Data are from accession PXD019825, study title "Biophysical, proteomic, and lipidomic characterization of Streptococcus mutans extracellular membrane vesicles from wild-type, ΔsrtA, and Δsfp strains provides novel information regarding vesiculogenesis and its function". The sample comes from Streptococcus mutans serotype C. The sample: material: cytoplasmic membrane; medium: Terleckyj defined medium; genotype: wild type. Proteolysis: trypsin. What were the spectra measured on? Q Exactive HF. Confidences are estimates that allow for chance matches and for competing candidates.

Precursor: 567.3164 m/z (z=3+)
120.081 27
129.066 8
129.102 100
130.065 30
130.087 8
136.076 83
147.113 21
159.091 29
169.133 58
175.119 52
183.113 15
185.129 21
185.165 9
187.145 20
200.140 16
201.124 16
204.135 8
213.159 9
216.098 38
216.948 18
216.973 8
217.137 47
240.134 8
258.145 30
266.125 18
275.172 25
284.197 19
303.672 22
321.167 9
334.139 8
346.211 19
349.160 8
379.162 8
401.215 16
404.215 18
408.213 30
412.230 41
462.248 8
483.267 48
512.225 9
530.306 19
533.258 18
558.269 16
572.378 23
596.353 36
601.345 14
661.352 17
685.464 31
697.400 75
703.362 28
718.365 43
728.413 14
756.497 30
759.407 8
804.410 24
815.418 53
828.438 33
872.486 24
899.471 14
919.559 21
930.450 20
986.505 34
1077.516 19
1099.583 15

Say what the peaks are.
129.102,y1-H2O
130.087,y1-NH3
147.113,y1
217.137,a2
258.145,y2-NH3
275.172,y2
412.230,y3
483.267,y4
596.353,y5
601.345,b5
697.400,y6
728.413,y13²⁺
828.438,y7
872.486,b8
899.471,y8
986.505,y9
1099.583,y10

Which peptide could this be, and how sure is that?
1) IMKEVLSAMTLAHQK (90%)
Another precursor seems to contribute: TNYAIILAAGK/2 at m/z 567.83, with y2 204.135, b2 216.098, y4 346.211, b3 379.162, y6 572.378, y7 685.464, y8 756.497, y9 919.559